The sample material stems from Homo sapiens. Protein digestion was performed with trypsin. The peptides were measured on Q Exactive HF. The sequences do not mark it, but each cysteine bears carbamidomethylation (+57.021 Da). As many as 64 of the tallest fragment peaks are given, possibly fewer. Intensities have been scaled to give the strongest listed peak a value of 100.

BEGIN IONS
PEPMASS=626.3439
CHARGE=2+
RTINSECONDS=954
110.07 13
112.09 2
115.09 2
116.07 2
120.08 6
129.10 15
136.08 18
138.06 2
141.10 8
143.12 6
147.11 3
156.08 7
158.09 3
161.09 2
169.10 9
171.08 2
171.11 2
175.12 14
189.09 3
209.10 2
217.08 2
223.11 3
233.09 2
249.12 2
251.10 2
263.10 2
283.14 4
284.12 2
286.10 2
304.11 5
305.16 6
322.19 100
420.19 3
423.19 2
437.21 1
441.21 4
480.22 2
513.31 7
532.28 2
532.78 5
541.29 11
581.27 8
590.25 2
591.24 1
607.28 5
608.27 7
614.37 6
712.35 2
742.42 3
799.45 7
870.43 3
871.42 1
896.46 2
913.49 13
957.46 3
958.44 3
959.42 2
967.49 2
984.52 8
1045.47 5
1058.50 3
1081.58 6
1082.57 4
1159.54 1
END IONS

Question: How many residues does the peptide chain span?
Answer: Its length is 12 residues.

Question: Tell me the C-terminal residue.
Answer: Arginine, written R.

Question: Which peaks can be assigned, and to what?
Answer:
| m/z | ion |
|---|---|
| 175.12 | y1 +R |
| 513.31 | y4 +PIQ |
| 614.37 | y5 +T |
| 742.42 | y6 +Q |
| 799.45 | y7 +G |
| 913.49 | y8 +N |
| 984.52 | y9 +A |
| 1081.58 | y10 +P |
| 541.29 | y10++ |
| 171.11 | b2 +AV |
| 158.09 | y1-NH3 |
| 896.46 | y8-NH3 |
| 967.49 | y9-NH3 |
| 532.28 | y10-H2O++ |
| 532.78 | y10-NH3++ |
| 143.12 | a2 |
| 283.14 | internal PAN |
| 112.09 | imm R-NH3 |

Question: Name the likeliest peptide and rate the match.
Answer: AVPANGQTPIQR
Reliability: firm, 99%

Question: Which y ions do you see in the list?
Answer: y1, y4, y5, y6, y7, y8, y9 and y10.

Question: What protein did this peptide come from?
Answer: Fibronectin (FN1, P02751), residues 1939 to 1950.

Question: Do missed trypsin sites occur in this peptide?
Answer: No missed cleavages.